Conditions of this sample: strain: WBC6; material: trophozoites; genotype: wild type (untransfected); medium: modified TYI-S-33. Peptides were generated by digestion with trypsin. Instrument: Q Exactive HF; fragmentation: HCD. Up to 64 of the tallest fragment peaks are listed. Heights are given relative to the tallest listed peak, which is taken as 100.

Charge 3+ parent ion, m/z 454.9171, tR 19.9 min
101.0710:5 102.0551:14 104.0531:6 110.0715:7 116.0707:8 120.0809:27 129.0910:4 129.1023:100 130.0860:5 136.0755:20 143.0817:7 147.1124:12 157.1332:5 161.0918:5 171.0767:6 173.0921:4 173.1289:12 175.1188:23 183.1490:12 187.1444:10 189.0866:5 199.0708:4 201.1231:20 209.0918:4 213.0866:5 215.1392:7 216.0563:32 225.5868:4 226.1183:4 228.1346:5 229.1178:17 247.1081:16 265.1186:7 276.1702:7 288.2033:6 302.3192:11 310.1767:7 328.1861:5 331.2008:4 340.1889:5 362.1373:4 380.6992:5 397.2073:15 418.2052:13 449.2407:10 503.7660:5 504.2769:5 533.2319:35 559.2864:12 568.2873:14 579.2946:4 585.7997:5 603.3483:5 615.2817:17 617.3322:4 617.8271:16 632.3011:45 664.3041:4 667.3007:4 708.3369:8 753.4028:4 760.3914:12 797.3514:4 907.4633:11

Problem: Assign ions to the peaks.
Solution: 175.12 is y1, 418.21 is y3, 533.23 is y4, 632.30 is y5, 760.39 is y6, 380.70 is y6++, 907.46 is y7, 503.77 is y8++, 568.29 is y9++, 617.83 is y10++, 603.35 is b5, 615.28 is y5-NH3, 559.29 is y9-H2O++, 340.19 is b3-NH3, 585.80 is b10-H2O++, 449.24 is p-NH3+++, 310.18 is internal-VEV-H2O, 328.19 is internal-VEV, 102.06 is imm(E), 120.08 is imm(F)

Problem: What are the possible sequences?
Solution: KVEVFKVDNER
Estimated probability: 99%